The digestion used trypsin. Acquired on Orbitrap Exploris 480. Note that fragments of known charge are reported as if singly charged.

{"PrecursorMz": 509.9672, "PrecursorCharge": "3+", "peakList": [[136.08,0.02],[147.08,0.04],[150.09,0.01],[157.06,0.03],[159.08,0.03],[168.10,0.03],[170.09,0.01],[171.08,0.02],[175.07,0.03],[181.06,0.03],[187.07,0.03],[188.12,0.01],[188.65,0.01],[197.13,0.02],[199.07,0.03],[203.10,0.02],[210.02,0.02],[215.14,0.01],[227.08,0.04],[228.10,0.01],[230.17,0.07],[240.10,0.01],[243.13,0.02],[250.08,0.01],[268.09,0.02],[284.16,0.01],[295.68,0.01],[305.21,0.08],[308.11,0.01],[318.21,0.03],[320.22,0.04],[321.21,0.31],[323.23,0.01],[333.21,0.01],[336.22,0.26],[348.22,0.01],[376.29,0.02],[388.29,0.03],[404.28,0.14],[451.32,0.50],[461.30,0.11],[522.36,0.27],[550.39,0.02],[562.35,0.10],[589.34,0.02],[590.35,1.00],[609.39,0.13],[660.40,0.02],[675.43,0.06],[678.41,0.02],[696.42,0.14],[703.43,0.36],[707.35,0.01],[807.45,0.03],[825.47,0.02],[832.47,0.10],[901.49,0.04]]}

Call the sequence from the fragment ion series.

The neutral mass of the precursor (m/z 509.9672, 3+) is 1526.880 Da.

Reading from the C-terminal end, the y series starts at water plus a proton (19.018):
y1 451.32: +432.30 = K(+304.21)
y2 522.36: +71.04 = A
y3 609.39: +87.03 = S
y4 696.42: +87.03 = S
y5 825.47: +129.05 = E
From the final y ion to the full peptide (MH+): 702.42 = residues left unassigned

b ions read from the N-terminal end; the starting point is a proton (1.007):
b1 404.28: +403.27 = V with the terminal +304.21
b2 461.30: +57.02 = G
b3 590.35: +129.05 = E
b4 703.43: +113.08 = L/I
b5 832.47: +129.04 = E

The assignment is [TMTpro]-VGEIESSAK[TMTpro], and calculation gives its mass as 1526.880 Da. The steps do not tell L from I, so the letters chosen there are not shown by the ladders.

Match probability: 99%
Ion assignments:
SS-CO internal 147.08
SS-H2O internal 157.06
SA internal 159.08
SS internal 175.07
GE internal 187.07
EI-CO internal 215.14
EI internal 243.13
intact tag 305.21
a_1 376.29
b_1 404.28
y_1 451.32
b_2 461.30
y_2 522.36
a_3 562.35
b_3 590.35
y_3 609.39
a_4 675.43
y_4-H2O 678.41
y_4 696.42
b_4 703.43
y_5-H2O 807.45
y_5 825.47
b_5 832.47
b_6-H2O 901.49